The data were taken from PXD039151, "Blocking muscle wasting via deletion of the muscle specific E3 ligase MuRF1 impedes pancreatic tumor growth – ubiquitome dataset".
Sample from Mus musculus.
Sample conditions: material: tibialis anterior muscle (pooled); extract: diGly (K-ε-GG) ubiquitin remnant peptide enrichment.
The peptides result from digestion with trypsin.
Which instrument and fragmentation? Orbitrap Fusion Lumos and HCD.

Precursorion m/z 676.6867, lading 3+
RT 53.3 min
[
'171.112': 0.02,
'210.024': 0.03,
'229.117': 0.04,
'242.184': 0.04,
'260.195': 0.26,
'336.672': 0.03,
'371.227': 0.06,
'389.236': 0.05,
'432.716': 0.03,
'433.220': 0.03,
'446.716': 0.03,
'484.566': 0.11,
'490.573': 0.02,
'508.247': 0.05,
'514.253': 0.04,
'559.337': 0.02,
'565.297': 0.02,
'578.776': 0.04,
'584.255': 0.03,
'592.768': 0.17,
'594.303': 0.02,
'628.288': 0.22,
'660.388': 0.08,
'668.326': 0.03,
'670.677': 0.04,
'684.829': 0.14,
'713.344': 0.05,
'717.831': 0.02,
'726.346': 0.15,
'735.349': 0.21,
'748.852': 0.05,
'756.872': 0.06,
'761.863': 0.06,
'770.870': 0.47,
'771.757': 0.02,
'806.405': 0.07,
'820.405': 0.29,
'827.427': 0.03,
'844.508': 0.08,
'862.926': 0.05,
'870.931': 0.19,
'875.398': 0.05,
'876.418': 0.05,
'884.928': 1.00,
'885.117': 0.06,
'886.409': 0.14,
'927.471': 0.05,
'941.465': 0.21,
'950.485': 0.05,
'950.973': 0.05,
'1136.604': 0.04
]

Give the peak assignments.
171.11 → internal AV
229.12 → internal VE
242.18 → y2-18
260.20 → y2
336.67 → b5^2
371.23 → y3-18
389.24 → y3
446.72 → b7^2
559.34 → y5
584.26 → b9-17^2
592.77 → b9^2
628.29 → b10^2
660.39 → y6
670.68 → parent-18^3
684.83 → b11^2
726.35 → b12-18^2
735.35 → b12^2
761.86 → b13-18^2
770.87 → b13^2
820.41 → b14^2
844.51 → y8
875.40 → b7-17
876.42 → b15-17^2
884.93 → b15^2
927.47 → y16-18^2
941.47 → b16^2
1136.60 → y10

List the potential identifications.
1. RRTEEGYYEAITAVELK	almost certain